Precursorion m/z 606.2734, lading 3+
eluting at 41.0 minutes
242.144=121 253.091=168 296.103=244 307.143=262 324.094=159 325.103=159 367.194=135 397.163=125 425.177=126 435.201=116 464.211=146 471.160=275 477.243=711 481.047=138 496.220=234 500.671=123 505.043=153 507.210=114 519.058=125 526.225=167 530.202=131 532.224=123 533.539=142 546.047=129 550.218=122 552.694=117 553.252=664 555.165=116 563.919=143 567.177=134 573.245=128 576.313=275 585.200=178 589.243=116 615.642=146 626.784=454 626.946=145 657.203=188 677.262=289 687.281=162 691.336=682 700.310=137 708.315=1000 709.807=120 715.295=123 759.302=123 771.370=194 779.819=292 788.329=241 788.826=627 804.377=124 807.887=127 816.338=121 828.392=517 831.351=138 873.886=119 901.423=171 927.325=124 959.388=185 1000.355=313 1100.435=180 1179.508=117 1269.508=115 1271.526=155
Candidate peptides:
1. AGLC(+57.02)YFNYHDVGIC(+57.02)K (very strong, 99%)
Calculated mass: 1815.8073 Da; Mass error: -4.9 ppm; Intensity explained: 39%; Precursor neutral mass: 1815.798 Da; Termini: one end was not made by the enzyme; Residues whose order the peaks leave open: A1-L3, N7-Y8, G12-I13, C14-K15
What each peak is: y2+ at 307.143, y4+ at 477.243, y5+ at 576.313, y6+ at 691.336, y7+ at 828.392, y9++ at 553.252, y10++ at 626.784, y11++ at 708.315, y12++ at 788.329, b3+ at 242.144, y12-NH3++ at 779.819, internal YFN at 425.177

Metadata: Sample conditions: organism: Macaca fascicularis; material: sperm. Protein cleavage by trypsin. The spectra were recorded on timsTOF Pro.